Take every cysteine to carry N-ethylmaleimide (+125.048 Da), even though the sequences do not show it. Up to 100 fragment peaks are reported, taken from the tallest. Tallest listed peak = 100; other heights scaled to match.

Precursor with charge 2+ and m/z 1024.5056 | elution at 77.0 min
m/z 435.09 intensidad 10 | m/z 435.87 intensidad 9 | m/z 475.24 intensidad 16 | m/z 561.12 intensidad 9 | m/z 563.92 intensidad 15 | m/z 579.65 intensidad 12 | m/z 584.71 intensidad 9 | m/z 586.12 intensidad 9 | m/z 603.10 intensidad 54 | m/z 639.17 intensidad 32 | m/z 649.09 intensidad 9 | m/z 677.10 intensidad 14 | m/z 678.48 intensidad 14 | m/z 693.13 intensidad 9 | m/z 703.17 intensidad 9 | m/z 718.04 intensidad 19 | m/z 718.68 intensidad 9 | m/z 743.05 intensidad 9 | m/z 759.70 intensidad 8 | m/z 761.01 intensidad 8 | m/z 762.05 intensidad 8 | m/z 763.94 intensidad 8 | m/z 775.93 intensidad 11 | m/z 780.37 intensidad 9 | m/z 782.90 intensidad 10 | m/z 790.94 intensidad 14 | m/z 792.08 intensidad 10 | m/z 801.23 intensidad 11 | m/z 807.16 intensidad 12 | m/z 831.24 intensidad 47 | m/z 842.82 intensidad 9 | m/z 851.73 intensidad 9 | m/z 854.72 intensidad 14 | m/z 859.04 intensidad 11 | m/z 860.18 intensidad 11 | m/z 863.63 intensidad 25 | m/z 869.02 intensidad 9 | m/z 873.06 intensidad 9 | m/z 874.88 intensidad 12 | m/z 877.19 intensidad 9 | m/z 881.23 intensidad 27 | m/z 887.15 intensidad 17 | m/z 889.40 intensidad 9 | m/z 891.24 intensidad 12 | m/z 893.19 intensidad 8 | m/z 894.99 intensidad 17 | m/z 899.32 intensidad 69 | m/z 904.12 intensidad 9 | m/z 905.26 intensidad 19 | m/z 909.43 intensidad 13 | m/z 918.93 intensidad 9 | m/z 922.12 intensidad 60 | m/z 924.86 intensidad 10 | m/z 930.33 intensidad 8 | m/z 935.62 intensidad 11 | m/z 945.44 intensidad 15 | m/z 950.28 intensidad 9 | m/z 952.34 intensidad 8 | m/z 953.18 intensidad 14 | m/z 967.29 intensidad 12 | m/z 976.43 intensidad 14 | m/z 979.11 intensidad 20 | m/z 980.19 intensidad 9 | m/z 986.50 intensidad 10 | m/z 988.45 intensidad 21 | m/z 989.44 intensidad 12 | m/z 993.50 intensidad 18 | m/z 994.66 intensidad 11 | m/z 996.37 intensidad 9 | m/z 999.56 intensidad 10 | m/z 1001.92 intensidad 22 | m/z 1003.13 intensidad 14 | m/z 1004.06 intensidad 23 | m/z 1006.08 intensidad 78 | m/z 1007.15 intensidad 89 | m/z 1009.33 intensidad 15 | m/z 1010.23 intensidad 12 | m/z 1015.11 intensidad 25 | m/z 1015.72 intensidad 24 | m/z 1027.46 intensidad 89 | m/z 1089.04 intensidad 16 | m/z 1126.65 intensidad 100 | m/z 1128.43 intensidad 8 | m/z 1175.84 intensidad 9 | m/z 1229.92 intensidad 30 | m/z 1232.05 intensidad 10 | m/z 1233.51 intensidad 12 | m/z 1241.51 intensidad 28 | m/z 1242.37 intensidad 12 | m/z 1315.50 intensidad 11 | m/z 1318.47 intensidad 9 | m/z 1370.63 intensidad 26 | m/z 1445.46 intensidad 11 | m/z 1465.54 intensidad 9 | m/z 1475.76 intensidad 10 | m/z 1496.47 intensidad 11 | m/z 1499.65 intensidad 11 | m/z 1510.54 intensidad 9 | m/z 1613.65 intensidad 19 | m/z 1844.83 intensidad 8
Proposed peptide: TGYINEEDVPVLDNWRK
ID confidence: 0.99
Close rivals: none found
Theoretical neutral mass: 2047.0011 Da; Error: -2.2 ppm; Backbone bonds with an ion: 11 of 16; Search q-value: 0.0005; Precursor neutral mass: 2046.997 Da; Stretches of unproven order: T1-G2, Y3-I4, N14-K17
Annotated peaks:
435.09: b4
563.92: y9++
603.10: y4
718.04: y5
807.16: b7
831.24: y6
905.26: b8-NH3
922.12: b8
930.33: y7
945.44: y15++
1027.46: y8
1126.65: y9
1241.51: y10
1242.37: y10 13C
1370.63: y11
1445.46: b13
1499.65: y12
1613.65: y13

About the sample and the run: Digested with trypsin. MS2 spectra: CID, acquired on Orbitrap Fusion Lumos. Expect fragment mass errors of up to 0.5 m/z.